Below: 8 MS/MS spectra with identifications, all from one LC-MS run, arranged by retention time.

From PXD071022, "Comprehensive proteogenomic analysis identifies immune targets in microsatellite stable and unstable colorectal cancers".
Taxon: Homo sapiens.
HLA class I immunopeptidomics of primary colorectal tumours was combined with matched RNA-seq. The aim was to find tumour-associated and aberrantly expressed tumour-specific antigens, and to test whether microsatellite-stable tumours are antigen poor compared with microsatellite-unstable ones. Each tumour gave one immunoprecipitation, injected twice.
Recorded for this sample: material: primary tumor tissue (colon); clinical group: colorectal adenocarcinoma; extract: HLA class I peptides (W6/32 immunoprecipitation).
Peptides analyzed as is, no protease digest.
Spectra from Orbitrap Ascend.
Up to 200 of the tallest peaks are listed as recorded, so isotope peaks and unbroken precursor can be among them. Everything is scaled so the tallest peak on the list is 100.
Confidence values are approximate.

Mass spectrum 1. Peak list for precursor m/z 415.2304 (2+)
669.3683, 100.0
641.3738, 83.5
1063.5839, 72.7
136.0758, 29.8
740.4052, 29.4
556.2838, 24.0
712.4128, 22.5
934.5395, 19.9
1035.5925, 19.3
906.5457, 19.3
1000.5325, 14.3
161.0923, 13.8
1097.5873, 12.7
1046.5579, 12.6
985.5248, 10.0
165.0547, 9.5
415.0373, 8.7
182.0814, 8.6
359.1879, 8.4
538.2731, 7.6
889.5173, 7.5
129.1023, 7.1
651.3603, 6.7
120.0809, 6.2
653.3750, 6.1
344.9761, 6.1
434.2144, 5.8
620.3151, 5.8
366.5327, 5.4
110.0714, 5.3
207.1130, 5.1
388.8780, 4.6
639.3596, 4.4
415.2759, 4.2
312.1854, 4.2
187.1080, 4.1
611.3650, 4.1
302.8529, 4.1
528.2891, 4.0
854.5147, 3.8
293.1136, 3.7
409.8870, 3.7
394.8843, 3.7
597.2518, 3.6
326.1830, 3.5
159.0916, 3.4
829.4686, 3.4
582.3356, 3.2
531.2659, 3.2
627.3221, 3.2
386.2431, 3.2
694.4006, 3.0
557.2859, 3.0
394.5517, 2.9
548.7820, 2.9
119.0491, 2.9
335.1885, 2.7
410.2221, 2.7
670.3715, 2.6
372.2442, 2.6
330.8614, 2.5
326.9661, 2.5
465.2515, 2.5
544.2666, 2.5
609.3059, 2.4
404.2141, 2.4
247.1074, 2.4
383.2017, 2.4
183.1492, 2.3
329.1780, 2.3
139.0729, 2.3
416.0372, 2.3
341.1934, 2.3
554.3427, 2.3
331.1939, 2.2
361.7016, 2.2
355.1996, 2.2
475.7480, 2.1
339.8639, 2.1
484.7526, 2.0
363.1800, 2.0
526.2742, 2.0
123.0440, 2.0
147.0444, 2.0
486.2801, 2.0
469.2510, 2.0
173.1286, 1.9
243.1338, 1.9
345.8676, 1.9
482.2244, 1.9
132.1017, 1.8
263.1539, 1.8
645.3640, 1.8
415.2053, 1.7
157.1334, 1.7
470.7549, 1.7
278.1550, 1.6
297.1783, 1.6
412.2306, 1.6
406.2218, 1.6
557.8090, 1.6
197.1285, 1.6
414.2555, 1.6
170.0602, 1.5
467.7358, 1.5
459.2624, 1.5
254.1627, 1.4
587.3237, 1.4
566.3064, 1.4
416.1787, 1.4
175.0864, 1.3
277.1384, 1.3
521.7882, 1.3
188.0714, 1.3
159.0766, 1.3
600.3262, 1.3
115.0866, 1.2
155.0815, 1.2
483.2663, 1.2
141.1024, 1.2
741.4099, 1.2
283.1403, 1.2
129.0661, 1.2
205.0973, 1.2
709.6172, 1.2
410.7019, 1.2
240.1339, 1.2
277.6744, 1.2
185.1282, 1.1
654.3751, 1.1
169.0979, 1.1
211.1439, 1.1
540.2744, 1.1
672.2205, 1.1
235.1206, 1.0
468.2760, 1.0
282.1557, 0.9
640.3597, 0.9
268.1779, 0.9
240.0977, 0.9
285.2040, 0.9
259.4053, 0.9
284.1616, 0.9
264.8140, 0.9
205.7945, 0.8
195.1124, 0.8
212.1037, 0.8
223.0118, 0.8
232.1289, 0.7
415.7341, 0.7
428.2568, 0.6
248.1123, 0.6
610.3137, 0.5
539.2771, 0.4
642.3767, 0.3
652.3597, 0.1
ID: SPRAGSLAA [0.99]
Bond coverage: 7 of 8; Species: Homo sapiens; Stretches of unproven order: S1-P2
Identified fragments: y2 161.0923, y7 645.3640, b3 341.1934, b4 412.2306, b5 469.2510, b6 556.2838, b7 669.3683, b7++ 335.1885, b8 740.4052, b6-H2O 538.2731, b7-H2O 651.3603, b7-H2O++ 326.1830, b8-H2O++ 361.7016, a6 528.2891, a7 641.3738, a8 712.4128, p-H2O++ 406.2218, int(PRAGSL) 582.3356, b6-H2O M+1 539.2771, b6 M+1 557.2859, a7 M+1 642.3767, b7-H2O M+1 652.3597, b7 M+1 670.3715, b8 M+1 741.4099

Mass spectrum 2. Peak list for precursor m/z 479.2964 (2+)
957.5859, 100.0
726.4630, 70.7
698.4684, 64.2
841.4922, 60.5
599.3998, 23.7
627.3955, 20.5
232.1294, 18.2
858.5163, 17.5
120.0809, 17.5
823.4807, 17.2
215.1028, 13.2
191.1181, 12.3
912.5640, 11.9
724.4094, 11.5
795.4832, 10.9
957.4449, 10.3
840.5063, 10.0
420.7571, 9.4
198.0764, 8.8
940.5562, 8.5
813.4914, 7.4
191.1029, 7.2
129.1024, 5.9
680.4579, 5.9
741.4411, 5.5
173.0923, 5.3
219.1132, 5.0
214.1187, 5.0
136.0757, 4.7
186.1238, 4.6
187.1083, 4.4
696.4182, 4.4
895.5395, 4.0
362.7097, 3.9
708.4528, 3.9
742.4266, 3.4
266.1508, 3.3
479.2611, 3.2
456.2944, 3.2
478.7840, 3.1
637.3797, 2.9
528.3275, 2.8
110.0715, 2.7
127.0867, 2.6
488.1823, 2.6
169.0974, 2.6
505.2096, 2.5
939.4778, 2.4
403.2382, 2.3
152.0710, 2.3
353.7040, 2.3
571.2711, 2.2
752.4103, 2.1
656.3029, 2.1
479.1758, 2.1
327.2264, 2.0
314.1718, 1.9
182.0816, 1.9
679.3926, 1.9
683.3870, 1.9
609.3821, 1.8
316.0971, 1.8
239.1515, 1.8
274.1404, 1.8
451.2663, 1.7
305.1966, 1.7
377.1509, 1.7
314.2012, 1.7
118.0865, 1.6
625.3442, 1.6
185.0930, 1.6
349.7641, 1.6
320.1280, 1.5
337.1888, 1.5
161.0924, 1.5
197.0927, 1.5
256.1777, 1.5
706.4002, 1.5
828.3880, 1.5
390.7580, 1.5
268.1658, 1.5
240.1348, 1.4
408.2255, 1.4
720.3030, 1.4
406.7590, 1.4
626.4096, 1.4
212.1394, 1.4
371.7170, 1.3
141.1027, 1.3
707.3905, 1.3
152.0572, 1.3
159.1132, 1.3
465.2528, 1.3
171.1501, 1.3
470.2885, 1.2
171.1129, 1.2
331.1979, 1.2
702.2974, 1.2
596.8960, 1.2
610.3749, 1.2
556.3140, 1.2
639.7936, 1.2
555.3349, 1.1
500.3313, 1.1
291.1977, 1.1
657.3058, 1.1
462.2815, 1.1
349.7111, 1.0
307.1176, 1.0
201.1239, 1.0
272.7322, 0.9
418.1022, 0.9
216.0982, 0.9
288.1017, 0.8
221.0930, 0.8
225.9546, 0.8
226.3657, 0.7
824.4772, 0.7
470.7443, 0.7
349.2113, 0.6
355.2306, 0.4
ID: VRKGSVVNV [0.99]
Bond coverage: 6 of 8; Species: Homo sapiens; Stretches of unproven order: K3-S5
Identified fragments: y1 118.0865, y2 232.1294, y3 331.1979, y8 858.5163, b2 256.1777, b5 528.3275, b6 627.3955, b6++ 314.2012, b7 726.4630, b8 840.5063, b8++ 420.7571, y2-H2O 214.1187, y2-NH3 215.1028, y3-NH3 314.1718, y6-H2O 556.3140, y8-NH3 841.4922, b2-NH3 239.1515, b6-H2O 609.3821, b6-NH3 610.3749, b6-H2O++ 305.1966, b7-H2O 708.4528, b8-NH3 823.4807, a5 500.3313, a6 599.3998, a7 698.4684, p-H2O++ 470.2885, p 957.5859, b8-NH3 M+1 824.4772

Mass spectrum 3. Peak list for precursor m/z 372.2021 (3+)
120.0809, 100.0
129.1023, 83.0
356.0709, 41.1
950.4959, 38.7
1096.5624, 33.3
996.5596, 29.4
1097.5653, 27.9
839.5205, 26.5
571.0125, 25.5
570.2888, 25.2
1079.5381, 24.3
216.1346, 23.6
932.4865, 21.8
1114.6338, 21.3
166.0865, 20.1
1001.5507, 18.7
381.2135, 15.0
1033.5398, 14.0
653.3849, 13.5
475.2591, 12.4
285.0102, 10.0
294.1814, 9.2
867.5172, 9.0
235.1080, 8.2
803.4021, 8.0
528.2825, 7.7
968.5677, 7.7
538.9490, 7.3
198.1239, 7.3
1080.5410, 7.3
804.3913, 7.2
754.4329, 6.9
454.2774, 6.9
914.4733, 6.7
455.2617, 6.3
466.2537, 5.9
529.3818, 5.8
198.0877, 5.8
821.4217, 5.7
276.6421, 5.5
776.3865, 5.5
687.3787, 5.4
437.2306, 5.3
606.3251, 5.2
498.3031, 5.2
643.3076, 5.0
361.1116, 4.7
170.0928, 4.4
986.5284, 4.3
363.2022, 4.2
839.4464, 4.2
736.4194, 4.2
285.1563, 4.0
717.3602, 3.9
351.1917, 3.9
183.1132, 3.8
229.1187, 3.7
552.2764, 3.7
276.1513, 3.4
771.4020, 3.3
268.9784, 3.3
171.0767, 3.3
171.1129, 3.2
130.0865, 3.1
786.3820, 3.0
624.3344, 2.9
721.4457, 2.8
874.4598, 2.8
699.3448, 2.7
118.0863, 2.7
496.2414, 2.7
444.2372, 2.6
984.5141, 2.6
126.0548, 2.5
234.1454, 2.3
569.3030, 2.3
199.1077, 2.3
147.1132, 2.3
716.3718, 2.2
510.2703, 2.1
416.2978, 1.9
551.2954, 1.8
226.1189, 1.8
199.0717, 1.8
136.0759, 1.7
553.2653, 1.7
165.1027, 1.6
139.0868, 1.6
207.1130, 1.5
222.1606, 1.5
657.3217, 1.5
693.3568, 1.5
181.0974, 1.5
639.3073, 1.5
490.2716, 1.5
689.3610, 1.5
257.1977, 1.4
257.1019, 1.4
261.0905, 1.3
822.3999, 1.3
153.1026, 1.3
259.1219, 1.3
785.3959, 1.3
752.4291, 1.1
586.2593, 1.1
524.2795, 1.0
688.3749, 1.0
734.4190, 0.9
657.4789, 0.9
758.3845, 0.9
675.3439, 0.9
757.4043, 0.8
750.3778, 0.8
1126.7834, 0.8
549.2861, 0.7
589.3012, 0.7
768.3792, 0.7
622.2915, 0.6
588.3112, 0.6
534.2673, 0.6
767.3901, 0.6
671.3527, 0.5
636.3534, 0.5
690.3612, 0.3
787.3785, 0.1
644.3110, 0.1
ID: QSKKDFSKF [0.99]
Bond coverage: 7 of 8; Species: Homo sapiens; Stretches of unproven order: S2-K3
Identified fragments: y1 166.0865, y2 294.1814, y3 381.2135, y4 528.2825, y5 643.3076, y6 771.4020, y8 986.5284, b7 821.4217, b8++ 475.2591, y3-H2O 363.2022, y4-H2O 510.2703, b2-H2O 198.0877, b2-NH3 199.0717, b4-H2O 454.2774, b4-NH3 455.2617, b5-H2O 569.3030, b5-NH3 570.2888, b5-H2O++ 285.1563, b6-H2O 716.3718, b6-NH3 717.3602, b7-H2O 803.4021, b7-NH3 804.3913, b8-NH3 932.4865, b8-H2O++ 466.2537, immonium F 120.0809, y5 M+1 644.3110
Further peaks fit a co-eluting peptide: RRKPDTIEV, charge 3, m/z 371.88; its peaks: y1 118.0863, b5 653.3849, b6 754.4329, b7 867.5172, b8 996.5596

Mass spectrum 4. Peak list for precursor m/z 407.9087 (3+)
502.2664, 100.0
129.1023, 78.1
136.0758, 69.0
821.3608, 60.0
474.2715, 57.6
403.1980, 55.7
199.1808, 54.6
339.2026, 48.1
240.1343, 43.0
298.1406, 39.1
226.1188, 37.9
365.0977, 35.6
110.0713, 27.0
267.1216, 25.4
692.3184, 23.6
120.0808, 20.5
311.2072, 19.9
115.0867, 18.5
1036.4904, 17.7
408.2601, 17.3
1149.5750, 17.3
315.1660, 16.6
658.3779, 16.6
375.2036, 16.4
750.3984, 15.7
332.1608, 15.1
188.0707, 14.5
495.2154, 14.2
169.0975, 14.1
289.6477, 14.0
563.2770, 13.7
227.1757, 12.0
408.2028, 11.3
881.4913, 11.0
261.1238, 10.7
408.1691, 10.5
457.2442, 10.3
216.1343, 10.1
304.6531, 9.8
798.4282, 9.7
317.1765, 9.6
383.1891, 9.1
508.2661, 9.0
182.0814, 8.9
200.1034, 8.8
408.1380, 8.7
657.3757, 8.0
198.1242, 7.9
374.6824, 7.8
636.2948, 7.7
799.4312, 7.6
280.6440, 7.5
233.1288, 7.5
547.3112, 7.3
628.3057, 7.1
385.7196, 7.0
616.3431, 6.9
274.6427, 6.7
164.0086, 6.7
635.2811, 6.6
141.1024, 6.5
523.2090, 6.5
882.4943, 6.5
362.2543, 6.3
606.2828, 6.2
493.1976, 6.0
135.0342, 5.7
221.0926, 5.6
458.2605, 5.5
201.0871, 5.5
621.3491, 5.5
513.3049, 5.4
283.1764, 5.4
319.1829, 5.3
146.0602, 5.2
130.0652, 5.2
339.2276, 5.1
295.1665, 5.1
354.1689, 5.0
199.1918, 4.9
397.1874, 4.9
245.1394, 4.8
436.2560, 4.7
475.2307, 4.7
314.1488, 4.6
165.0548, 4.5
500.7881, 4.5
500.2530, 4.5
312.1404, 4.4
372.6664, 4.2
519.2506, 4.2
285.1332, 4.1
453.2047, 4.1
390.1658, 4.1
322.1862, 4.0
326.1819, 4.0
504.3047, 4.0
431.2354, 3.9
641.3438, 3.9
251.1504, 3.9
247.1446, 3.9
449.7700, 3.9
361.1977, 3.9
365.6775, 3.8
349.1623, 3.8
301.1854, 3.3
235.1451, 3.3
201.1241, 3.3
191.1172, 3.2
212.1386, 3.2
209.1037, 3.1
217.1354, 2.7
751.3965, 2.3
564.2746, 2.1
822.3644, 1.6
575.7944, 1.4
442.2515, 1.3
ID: KSKKEIFRW [0.90]
Bond coverage: 6 of 8; Stretches of unproven order: R8-W9
Identified fragments: y2 361.1977, y3 508.2661, y4 621.3491, y5 750.3984, y8++ 547.3112, b2 216.1343, b5++ 301.1854, y6-NH3++ 431.2354, b2-H2O 198.1242, immonium F 120.0808, b2 M+1 217.1354, y5 M+1 751.3965

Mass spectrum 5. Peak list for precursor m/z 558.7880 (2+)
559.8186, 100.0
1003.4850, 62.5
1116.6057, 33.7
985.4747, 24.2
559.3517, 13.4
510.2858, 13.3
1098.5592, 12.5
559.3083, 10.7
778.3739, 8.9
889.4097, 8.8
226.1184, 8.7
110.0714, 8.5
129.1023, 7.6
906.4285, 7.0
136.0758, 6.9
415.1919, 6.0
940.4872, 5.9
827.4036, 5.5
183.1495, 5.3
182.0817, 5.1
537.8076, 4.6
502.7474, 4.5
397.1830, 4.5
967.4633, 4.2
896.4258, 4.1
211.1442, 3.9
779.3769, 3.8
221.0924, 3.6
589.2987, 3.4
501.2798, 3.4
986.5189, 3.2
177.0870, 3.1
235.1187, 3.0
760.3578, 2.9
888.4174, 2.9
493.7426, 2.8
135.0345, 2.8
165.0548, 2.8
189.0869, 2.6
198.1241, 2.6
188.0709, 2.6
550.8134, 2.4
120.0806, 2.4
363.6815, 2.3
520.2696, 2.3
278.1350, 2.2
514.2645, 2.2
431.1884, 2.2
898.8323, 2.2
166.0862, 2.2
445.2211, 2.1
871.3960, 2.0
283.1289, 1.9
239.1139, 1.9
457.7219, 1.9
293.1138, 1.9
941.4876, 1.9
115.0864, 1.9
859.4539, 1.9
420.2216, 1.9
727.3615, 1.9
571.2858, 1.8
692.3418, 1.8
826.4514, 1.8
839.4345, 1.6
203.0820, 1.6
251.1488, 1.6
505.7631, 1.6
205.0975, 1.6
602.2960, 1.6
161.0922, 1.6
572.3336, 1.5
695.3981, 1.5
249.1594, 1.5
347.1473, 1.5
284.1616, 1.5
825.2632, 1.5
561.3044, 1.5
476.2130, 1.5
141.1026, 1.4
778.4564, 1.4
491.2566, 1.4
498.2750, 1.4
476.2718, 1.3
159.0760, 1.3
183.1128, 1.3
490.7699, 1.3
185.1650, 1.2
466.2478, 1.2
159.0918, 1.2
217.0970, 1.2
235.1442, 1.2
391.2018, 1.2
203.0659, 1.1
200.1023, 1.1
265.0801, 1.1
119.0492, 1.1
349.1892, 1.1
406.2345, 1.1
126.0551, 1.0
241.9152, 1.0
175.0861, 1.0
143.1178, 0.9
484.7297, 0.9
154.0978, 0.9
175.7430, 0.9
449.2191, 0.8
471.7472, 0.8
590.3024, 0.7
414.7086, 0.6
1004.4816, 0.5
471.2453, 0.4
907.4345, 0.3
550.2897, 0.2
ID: LPQSYIHTSA [0.99]
Bond coverage: 8 of 9; Species: Homo sapiens; Stretches of unproven order: S4-Y5
Identified fragments: y2 177.0870, y3 278.1350, y4 415.1919, y7 778.3739, y8 906.4285, y9 1003.4850, b2 211.1442, b5 589.2987, b7 839.4345, b7++ 420.2216, b8 940.4872, b9++ 514.2645, y2-H2O 159.0760, y4-H2O 397.1830, y7-H2O 760.3578, y8-H2O 888.4174, y8-NH3 889.4097, y9-H2O 985.4747, b5-H2O 571.2858, a2 183.1495, a5 561.3044, int(TS-CO) 161.0922, int(TS) 189.0869, int(PQ-CO) 198.1241, int(PQ) 226.1184, int(HT) 239.1139, int(IH) 251.1488, int(PQSY) 476.2130, immonium H 110.0714, immonium Y 136.0758, b5 M+1 590.3024, y7 M+1 779.3769, y8 M+1 907.4345, b8 M+1 941.4876, y9 M+1 1004.4816

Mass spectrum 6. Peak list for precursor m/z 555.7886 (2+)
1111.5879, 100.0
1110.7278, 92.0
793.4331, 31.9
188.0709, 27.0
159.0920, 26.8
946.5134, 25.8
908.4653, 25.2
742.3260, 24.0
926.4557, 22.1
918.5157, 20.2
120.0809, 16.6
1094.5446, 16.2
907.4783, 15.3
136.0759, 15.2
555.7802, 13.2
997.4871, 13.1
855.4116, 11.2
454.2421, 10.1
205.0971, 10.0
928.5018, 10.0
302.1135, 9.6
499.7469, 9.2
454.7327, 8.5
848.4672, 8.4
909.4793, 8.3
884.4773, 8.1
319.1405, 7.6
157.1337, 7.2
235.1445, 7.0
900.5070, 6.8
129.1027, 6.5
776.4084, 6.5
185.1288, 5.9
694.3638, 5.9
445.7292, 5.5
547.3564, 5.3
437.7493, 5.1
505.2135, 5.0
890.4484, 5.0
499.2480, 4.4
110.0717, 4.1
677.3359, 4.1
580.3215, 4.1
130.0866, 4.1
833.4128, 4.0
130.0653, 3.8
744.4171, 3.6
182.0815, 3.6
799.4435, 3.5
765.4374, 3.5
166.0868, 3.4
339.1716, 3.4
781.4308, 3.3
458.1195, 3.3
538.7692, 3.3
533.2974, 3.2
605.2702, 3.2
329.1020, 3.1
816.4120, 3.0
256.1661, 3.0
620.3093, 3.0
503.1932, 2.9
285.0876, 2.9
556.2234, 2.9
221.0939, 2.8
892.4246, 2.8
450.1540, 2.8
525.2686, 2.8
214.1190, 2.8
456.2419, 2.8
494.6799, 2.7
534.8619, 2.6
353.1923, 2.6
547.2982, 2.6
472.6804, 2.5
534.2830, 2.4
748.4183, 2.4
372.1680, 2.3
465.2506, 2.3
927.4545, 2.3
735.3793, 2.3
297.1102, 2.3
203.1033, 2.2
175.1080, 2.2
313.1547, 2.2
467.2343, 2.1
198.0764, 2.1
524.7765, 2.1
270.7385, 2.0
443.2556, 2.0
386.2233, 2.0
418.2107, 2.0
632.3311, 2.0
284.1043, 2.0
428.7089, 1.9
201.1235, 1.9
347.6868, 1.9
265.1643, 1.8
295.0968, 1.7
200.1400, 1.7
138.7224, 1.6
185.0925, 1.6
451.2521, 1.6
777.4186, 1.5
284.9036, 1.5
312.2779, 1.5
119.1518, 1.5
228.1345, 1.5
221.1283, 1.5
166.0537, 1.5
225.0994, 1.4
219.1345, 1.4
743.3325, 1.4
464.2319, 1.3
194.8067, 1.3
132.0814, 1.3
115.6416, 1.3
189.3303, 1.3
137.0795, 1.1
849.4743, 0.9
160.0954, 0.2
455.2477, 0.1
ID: IAALHRDEW [0.99]
Bond coverage: 6 of 8; Species: Homo sapiens; Stretches of unproven order: R6-E8
Identified fragments: y1 205.0971, y4 605.2702, y5 742.3260, y6 855.4116, y7 926.4557, y8 997.4871, y8++ 499.2480, b2 185.1288, b3 256.1661, a2 157.1337, immonium H 110.0717, immonium W 159.0920, immonium W M+1 160.0954, y5 M+1 743.3325, y7 M+1 927.4545
Further peaks fit a co-eluting peptide: KSHNLNVNW, charge 2, m/z 556.29; its peaks: y2 319.1405, b3 353.1923, y3 418.2107, b4 467.2343, b5 580.3215, b6 694.3638, b7 793.4331, b8 907.4783

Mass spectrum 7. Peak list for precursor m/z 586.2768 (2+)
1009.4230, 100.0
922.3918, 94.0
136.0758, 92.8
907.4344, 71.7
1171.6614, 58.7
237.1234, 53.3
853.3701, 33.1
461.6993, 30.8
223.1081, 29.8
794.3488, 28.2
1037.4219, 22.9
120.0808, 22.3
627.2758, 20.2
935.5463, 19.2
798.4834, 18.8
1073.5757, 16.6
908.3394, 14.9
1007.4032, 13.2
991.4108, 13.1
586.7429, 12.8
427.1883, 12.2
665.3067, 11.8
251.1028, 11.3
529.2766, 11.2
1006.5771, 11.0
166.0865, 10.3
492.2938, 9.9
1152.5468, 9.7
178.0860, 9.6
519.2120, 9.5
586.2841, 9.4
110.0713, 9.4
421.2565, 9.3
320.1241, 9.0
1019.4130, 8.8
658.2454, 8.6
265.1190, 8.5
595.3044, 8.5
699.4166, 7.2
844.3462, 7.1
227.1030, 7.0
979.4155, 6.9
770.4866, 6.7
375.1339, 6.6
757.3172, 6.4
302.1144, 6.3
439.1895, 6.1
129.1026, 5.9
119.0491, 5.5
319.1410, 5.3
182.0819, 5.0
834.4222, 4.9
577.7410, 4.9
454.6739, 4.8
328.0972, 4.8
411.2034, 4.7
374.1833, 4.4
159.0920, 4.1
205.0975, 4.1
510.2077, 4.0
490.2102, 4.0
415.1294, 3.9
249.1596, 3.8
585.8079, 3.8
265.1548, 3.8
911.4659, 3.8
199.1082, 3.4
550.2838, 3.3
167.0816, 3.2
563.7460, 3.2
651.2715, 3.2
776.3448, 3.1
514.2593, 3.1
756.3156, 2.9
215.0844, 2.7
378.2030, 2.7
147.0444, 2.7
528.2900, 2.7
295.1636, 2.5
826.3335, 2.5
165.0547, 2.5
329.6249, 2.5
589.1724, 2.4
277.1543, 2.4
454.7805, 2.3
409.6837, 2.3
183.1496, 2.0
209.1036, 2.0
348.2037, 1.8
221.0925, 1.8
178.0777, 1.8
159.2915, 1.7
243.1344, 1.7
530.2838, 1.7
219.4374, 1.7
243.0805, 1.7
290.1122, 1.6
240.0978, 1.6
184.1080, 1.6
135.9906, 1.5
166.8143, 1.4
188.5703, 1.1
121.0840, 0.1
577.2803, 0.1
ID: TYLEDRPMF [0.98]
Bond coverage: 5 of 8; Species: Homo sapiens; Stretches of unproven order: T1-Y2, R6-M8
Identified fragments: y1 166.0865, y4 550.2838, y5 665.3067, y6 794.3488, y7 907.4344, b2 265.1190, b3 378.2030, y6-H2O 776.3448, a2 237.1234, int(LEDR) 514.2593, immonium F 120.0808, immonium Y 136.0758, immonium F M+1 121.0840

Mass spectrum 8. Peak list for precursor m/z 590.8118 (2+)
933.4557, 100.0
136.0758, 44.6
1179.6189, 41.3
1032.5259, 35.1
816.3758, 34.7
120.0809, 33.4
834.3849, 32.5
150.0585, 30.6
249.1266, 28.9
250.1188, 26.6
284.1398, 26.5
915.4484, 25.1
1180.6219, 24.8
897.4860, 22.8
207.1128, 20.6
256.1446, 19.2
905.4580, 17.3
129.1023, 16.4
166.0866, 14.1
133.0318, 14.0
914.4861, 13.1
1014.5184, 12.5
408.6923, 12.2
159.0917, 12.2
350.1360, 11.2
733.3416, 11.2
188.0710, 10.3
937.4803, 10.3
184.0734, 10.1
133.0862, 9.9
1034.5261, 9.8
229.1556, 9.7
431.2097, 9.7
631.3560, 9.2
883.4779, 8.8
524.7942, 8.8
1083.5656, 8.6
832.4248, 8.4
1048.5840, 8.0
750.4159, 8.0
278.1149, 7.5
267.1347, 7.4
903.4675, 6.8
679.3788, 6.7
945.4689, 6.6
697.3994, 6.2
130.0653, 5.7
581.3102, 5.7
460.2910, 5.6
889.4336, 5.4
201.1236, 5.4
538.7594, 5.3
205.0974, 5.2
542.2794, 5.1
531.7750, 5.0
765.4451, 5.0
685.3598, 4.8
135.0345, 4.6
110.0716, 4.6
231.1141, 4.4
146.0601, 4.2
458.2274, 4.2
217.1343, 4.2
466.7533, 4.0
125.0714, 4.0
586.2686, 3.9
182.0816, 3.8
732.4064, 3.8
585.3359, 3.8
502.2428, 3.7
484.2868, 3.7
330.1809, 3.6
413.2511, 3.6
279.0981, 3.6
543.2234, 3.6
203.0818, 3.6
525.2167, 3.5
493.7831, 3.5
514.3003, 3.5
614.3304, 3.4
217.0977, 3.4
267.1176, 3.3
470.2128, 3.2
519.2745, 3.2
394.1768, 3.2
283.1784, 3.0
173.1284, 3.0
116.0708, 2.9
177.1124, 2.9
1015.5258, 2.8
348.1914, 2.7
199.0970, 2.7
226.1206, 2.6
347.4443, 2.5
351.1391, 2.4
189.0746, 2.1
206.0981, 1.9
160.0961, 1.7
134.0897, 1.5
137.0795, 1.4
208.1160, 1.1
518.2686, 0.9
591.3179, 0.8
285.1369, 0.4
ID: PWFAGNKITF [0.99]
Bond coverage: 6 of 9; Species: Homo sapiens; Stretches of unproven order: G5-I8
Identified fragments: y1 166.0866, y2 267.1347, y6 679.3788, y7 750.4159, y8 897.4860, y9 1083.5656, b2 284.1398, b3 431.2097, b4 502.2428, b8 914.4861, y2-H2O 249.1266, y7-H2O 732.4064, a2 256.1446, p 1180.6219, int(GNKI) 413.2511, immonium F 120.0809, immonium W 159.0917, immonium W M+1 160.0961
Further peaks fit a co-eluting peptide: KYMYFTVVM, charge 2, m/z 591.29; its peaks: y1 150.0585, b4 586.2686, b5 733.3416, b6 834.3849, b7 933.4557, b8 1032.5259